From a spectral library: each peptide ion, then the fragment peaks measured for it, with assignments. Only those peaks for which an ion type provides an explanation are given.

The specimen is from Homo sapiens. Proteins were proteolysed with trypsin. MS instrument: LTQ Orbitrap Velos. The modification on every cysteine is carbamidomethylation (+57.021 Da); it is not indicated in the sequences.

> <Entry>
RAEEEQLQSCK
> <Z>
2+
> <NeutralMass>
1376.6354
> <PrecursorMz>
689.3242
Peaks
101.071 | 344 = Imm-Q / 102.055 | 72 = Imm-E / 112.087 | 89 = Imm-R-NH3 /
129.102 | 855 = y1-H2O / 130.086 | 500 = y1-NH3 / 133.043 | 360 = Imm-C(cam) /
147.113 | 722 = y1 / 216.097 | 76 = int. QS / 228.147 | 60 = b2 /
242.149 | 331 = int. QL / 248.070 | 253 = int. SC / 289.133 | 177 = y2-H2O /
290.114 | 79 = y2-NH3 / 307.143 | 709 = y2 / 329.182 | 70 = int. LQS /
357.185 | 77 = b3 / 372.165 | 79 = b6++ / 394.173 | 522 = y3 /
486.228 | 235 = b4 / 504.216 | 98 = y4-H2O / 505.208 | 109 = y4-NH3 /
615.271 | 640 = b5 / 680.808 | 95 = prec-NH3++ / 715.336 | 203 = a6 /
726.298 | 94 = b6-NH3 / 743.329 | 999 = b6 / 828.420 | 696 = a7 /
856.412 | 569 = b7 / 956.472 | 416 = a8 / 984.476 | 453 = b8 /
1043.509 | 192 = a9 / 1071.511 | 118 = b9
Confidence in the match: secure

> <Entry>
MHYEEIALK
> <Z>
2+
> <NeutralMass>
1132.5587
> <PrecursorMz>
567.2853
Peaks
84.045 | 35 = Imm-E-H2O / 84.081 | 536 = Imm-K-NH3 / 86.097 | 879 = Imm-L/I /
104.053 | 181 = Imm-M / 110.072 | 973 = Imm-H / 129.102 | 445 = y1-H2O /
130.086 | 519 = y1-NH3 / 136.076 | 203 = Imm-Y / 147.113 | 690 = y1 /
157.133 | 38 = int. IA-CO / 185.128 | 47 = int. IA / 241.111 | 288 = a2 /
259.091 | 50 = int. EE / 260.197 | 189 = y2 / 265.116 | 55 = int. YE-CO /
269.106 | 999 = b2 / 273.135 | 56 = int. HY-CO / 293.111 | 207 = int. YE /
301.129 | 205 = int. HY / 331.233 | 224 = y3 / 372.173 | 60 = int. EEI /
422.155 | 300 = int. YEE / 432.172 | 208 = b3 / 444.317 | 115 = y4 /
501.765 | 69 = y8++ / 559.216 | 114 = int. HYEE / 690.253 | 199 = b5 /
803.333 | 36 = b6 / 865.461 | 205 = y7
Confidence in the match: secure

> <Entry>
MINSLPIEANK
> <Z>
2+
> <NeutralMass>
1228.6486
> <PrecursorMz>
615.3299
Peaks
86.097 | 533 = Imm-L/I / 87.056 | 64 = Imm-N / 104.053 | 481 = Imm-M /
129.102 | 187 = y1-H2O / 130.086 | 24 = y1-NH3 / 147.113 | 36 = y1 /
174.089 | 28 = int. NS-CO / 183.149 | 197 = int. LP-CO / 201.123 | 26 = int. SL /
202.082 | 146 = int. NS / 211.143 | 200 = int. LP / 217.137 | 999 = a2 /
228.133 | 63 = int. IN / 244.128 | 62 = y2-NH3 / 245.131 | 153 = b2 /
261.156 | 158 = y2 / 315.131 | 30 = int. EAN / 315.164 | 142 = y3-NH3 /
332.192 | 185 = y3 / 340.187 | 205 = int. PIE / 359.173 | 56 = b3 /
411.223 | 127 = int. PIEA / 428.196 | 86 = b4-H2O / 443.224 | 65 = y4-H2O /
461.233 | 147 = y4 / 525.265 | 31 = int. PIEAN / 671.371 | 365 = y6 /
784.458 | 30 = y7 / 985.525 | 37 = y9
Confidence in the match: secure